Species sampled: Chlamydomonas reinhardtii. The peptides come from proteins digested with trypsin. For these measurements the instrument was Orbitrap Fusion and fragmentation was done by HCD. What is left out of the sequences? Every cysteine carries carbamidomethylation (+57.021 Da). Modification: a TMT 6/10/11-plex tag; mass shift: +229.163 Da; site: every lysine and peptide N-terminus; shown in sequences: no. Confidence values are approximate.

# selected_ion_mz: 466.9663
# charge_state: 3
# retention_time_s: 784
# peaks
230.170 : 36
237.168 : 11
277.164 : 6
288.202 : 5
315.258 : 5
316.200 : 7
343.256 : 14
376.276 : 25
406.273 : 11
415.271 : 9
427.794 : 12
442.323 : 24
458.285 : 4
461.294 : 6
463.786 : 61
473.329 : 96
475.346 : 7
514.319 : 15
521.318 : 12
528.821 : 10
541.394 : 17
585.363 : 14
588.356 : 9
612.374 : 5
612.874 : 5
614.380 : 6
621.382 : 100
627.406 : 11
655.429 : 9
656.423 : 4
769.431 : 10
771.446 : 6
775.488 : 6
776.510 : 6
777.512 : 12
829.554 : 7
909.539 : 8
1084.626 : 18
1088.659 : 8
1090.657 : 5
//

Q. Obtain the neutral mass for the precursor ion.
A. (m/z − 1.00728) × 3 = 1397.877 Da.

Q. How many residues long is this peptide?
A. It has 8 residues.

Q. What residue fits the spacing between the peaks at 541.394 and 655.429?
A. The interval measures 114.035 and matches asparagine (N), residue mass 114.043.

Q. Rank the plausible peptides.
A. LVVNRDPK, 99%

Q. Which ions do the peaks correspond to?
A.
| m/z | ion |
|---|---|
| 230.170 | whole tag |
| 237.168 | y(2)^2+ |
| 315.258 | a(1) |
| 343.256 | b(1) |
| 376.276 | y(1) |
| 406.273 | b(5)^2+ |
| 442.323 | b(2) |
| 461.294 | precursor-NH3^3+ |
| 463.786 | b(6)^2+ |
| 473.329 | y(2) |
| 528.821 | y(7)^2+ |
| 541.394 | b(3) |
| 588.356 | y(3) |
| 655.429 | b(4) |
| 909.539 | b(6)-NH3 |